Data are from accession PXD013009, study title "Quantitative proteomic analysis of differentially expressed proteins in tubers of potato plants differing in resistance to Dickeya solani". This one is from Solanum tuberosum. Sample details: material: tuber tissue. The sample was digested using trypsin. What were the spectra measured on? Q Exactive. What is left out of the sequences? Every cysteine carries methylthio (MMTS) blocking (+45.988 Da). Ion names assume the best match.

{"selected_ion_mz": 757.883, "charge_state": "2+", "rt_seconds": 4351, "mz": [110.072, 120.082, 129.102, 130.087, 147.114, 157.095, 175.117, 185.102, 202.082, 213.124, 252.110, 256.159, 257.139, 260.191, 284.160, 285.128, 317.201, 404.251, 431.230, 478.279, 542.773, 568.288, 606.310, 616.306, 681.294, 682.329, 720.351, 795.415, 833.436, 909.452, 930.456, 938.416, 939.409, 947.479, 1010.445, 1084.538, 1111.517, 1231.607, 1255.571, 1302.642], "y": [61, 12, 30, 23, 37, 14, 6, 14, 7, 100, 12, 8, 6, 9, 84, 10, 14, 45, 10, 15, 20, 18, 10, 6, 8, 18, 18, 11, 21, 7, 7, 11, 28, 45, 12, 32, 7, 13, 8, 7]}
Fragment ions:
| m/z | ion |
|---|---|
| 147.114 | y1 +K |
| 404.251 | y4 +SGL |
| 606.310 | y6 +SD |
| 720.351 | y7 +N |
| 833.436 | y8 +L |
| 947.479 | y9 +N |
| 1084.538 | y10 +H |
| 542.773 | y10²⁺ |
| 1231.607 | y11 +F |
| 616.306 | y11²⁺ |
| 1302.642 | y12 +A |
| 213.124 | b2 +(+42.01)-AV |
| 284.160 | b3 +A |
| 431.230 | b4 +F |
| 568.288 | b5 +H |
| 682.329 | b6 +N |
| 795.415 | b7 +L |
| 909.452 | b8 +N |
| 1111.517 | b10 +SD |
| 1255.571 | b12 +SG |
| 129.102 | y1-H2O |
| 130.087 | y1-NH3 |
| 930.456 | y9-NH3 |
| 202.082 | int(NS) |
| 252.110 | int(HN) |
| 110.072 | imm(H) |
| 120.082 | imm(F) |
Best match: (+42.01)-AVAFHNLNSDSGLK
Match confidence: 99%
PTMs: acetylation on the N-terminus; Chemical formula: C66H103N19O22; Monoisotopic mass: 1513.7525 Da; Backbone bonds with an ion: 10 of 13